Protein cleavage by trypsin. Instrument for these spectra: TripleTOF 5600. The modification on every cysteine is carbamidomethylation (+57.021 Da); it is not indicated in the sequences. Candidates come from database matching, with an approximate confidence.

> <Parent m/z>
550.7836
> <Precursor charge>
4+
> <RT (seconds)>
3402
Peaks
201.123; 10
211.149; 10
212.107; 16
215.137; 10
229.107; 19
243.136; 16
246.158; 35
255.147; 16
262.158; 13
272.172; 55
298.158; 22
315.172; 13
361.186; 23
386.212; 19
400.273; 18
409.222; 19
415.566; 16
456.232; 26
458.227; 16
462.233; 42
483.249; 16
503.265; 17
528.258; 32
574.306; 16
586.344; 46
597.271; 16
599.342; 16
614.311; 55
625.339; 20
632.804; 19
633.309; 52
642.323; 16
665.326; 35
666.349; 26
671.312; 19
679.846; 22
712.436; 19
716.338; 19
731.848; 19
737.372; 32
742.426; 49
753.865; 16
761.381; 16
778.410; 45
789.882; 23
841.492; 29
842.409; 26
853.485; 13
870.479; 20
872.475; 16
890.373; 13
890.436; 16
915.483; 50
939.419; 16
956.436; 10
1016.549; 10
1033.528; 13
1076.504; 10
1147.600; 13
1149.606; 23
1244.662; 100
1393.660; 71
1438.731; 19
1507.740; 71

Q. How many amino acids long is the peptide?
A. Residues: 18.

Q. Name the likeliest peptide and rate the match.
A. WKAPMIDNPNYQGVWKPR [0.99]

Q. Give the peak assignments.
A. {"255.147": "y2-NH3+", "272.172": "y2+", "298.158": "b2-NH3+", "386.212": "b3+", "400.273": "y3+", "574.306": "y9++", "586.344": "y4+", "614.311": "b5+", "679.846": "y11++", "737.372": "y12++", "742.426": "y6+", "842.409": "b7+", "870.479": "y7+", "1016.549": "y8-NH3+", "1147.600": "y9+", "1244.662": "y10+"}

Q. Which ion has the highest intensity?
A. The ion observed at m/z 1244.662 is y10+. It represents the last 10 residues (PNYQGVWKPR), charge 1+.

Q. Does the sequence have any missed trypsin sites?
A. 1 (after K2).

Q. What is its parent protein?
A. Calnexin (A0A8C7NW13), residues 425 to 442; it is shared, with other genes numbering 10.

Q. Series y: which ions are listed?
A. y2, y3, y4, y6, y7, y9, y10, y11 and y12.